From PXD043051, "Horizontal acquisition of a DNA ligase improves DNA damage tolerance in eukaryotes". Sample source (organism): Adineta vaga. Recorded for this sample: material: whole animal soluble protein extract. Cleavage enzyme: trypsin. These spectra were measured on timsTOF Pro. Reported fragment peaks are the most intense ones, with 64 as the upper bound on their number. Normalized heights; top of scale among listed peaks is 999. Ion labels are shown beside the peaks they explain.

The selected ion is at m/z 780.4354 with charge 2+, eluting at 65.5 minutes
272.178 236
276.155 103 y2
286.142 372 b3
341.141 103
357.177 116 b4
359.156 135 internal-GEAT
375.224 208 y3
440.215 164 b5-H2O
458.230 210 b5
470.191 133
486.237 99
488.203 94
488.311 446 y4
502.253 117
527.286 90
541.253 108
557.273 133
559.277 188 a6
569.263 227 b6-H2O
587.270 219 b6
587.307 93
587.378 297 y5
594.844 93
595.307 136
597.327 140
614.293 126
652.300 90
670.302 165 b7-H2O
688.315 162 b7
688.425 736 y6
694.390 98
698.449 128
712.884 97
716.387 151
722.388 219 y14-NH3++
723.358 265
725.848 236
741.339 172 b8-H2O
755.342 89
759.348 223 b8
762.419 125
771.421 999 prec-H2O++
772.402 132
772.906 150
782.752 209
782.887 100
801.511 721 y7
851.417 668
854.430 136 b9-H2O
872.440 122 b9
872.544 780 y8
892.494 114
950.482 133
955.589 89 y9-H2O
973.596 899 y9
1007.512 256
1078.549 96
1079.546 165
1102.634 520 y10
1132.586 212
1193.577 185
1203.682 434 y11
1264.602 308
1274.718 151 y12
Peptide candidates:
* VGEATETALTVLVEK [very strong]
Mass error: +6.9 ppm
Share of listed intensity explained: 62%
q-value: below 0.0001
Stretches of unproven order: V1-E3, E14-K15